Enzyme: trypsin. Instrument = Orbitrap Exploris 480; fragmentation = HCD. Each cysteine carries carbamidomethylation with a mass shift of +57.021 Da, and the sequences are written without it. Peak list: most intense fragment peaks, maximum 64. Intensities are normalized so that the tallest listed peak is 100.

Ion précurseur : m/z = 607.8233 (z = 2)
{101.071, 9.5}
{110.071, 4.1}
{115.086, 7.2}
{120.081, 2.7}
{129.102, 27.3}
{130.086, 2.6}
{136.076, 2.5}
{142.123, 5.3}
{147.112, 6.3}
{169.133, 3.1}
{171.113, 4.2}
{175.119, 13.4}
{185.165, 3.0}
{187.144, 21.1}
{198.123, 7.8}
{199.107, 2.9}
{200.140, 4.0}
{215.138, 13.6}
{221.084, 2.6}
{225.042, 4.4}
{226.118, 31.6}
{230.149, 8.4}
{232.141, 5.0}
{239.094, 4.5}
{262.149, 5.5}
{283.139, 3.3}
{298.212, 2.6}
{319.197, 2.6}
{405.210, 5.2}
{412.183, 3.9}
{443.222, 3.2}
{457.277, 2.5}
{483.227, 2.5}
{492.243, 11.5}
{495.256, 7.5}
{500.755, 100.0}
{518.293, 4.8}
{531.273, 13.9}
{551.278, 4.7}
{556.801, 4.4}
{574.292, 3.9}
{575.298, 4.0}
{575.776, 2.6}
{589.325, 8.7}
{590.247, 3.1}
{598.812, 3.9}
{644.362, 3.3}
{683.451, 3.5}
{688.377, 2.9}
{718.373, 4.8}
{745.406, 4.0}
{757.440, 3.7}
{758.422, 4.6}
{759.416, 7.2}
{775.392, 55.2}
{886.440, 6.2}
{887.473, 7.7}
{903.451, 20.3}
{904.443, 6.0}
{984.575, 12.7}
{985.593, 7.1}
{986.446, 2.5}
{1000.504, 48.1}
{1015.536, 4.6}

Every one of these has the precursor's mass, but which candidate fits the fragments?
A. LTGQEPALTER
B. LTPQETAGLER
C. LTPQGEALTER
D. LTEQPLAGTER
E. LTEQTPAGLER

It's C: LTPQGEALTER.

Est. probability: 0.99
Assigned peaks:
- immonium Q, 101.07
- int(TP-CO), 171.11
- y1+, 175.12
- a2+, 187.14
- int(PQ-CO), 198.12
- int(TP), 199.11
- b2+, 215.14
- int(PQ), 226.12
- int(PQG), 283.14
- y3+, 405.21
- int(PQGE), 412.18
- y8-H2O++, 443.22
- y9-NH3++, 492.24
- y9++, 500.76
- y4+, 518.29
- y10++, 551.28
- y5+, 589.33
- prec-H2O++, 598.81
- y6+, 718.37
- y7+, 775.39
- y8+, 903.45
- y9+, 1000.50
Likely also present: TKGGIIIPDTAK (2+, m/z 607.36): y1+ 147.11, b2+ 230.15, y3+ 319.20, b5+ 457.28, y5+ 531.27, y6+ 644.36, y7+ 757.44, y10+ 984.58